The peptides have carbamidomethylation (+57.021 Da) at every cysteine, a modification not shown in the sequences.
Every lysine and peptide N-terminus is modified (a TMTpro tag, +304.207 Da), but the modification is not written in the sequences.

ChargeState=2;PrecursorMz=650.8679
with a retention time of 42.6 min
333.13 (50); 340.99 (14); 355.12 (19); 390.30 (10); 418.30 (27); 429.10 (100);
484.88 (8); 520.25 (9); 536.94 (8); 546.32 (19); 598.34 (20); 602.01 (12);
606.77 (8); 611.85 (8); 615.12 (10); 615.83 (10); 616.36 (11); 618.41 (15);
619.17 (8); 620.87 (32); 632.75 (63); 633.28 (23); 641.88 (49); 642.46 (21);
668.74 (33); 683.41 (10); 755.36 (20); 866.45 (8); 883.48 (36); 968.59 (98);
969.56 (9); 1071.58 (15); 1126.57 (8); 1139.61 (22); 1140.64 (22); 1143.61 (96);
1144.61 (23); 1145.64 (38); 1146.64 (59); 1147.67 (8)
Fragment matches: 333.13 (y3), 618.41 (y6), 755.36 (y7), 883.48 (y8), 418.30 (b1), 546.32 (b2), 683.41 (b3), 968.59 (b6), 484.88 (b6++), 520.25 (b7++), 1126.57 (b8), 866.45 (y8-NH3), 390.30 (a1), 641.88 (prec-H2O++), 969.56 (b6 iso1)
Suggested sequence: IQHGLDASR (confidence 99%)
Mods: only the fixed ones
Elemental formula: C49[13C]7H94N16[15N]2O17
Theoretical neutral mass: 1299.7220 Da
Precursor error: -0.6 ppm
Explained intensity: 36%
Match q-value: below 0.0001
From protein: MutT-like protein (KY5_2559c, A0A291Q7V8)
Location: 143-151
Neutral mass: 1299.721 Da

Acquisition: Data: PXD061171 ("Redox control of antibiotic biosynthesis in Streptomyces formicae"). The sample analysed here came from Streptomyces formicae. Sample details: material: whole-cell biomass; medium: SFM agar; time: 5 days growth. The enzyme used for digestion was trypsin. MS2 spectra: CID, acquired on Orbitrap Eclipse. MS2 resolution: low (0.5 m/z tolerance).